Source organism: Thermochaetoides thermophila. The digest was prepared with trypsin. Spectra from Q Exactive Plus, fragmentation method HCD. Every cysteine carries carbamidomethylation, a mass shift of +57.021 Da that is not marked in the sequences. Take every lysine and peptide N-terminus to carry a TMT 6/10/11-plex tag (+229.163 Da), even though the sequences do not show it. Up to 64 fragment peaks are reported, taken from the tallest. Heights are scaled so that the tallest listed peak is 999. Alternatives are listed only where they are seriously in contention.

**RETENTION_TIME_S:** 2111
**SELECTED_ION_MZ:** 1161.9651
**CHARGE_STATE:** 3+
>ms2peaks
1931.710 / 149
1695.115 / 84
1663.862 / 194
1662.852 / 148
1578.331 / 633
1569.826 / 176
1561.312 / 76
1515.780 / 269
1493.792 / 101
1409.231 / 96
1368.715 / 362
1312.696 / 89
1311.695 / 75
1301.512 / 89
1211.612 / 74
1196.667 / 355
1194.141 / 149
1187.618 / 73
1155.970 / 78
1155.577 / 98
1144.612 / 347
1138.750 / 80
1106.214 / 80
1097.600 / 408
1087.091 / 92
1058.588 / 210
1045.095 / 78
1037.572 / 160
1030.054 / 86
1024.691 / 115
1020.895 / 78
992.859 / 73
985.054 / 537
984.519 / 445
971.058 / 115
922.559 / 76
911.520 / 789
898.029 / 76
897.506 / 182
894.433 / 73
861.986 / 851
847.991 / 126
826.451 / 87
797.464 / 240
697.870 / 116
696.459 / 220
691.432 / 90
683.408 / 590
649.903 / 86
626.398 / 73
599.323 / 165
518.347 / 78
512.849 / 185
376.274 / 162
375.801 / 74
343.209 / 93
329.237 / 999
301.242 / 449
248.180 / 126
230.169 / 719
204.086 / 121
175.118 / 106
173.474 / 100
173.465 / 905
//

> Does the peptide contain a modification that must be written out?
Yes. Modification entry: deamidation on N16.

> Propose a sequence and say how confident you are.
VPQIKPEDVEEVFFGN(+0.98)VLSANLGQAPAR, probability 99%

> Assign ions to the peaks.
175.12 -> y1; 230.17 -> intact tag; 301.24 -> a1; 329.24 -> b1; 343.21 -> y3; 512.85 -> b5²⁺; 599.32 -> y6; 683.41 -> b8²⁺; 696.46 -> internal PQIK; 797.46 -> b10²⁺; 826.45 -> y8; 861.99 -> b11²⁺; 911.52 -> b12²⁺; 922.56 -> internal PQIKPE; 984.52 -> y10; 985.05 -> b13²⁺; 1024.69 -> b5; 1058.59 -> b14²⁺; 1087.09 -> b15²⁺; 1097.60 -> y11; 1144.61 -> b16²⁺; 1155.97 -> precursor-H2O³⁺; 1194.14 -> b17²⁺; 1196.67 -> y12; 1311.70 -> y13; 1312.70 -> y13 M+1; 1368.72 -> y14; 1409.23 -> y24²⁺; 1515.78 -> y15; 1569.83 -> y27-NH3²⁺; 1578.33 -> y27²⁺; 1662.85 -> y16; 1663.86 -> y16 M+1

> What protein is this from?
acetyl-CoA C-acetyltransferase (CTHT_0054890, G0SBV1, Chaetomium thermophilum), residues 44 to 71.

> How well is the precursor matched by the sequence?
m/z (calc) = 1161.9678; error = -2.3 ppm.

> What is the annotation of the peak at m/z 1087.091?
The identity of the m/z 1087.091 peak is b15²⁺: the first 15 residues (VPQIKPEDVEEVFFG), charge 2+.

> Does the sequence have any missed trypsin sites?
None present.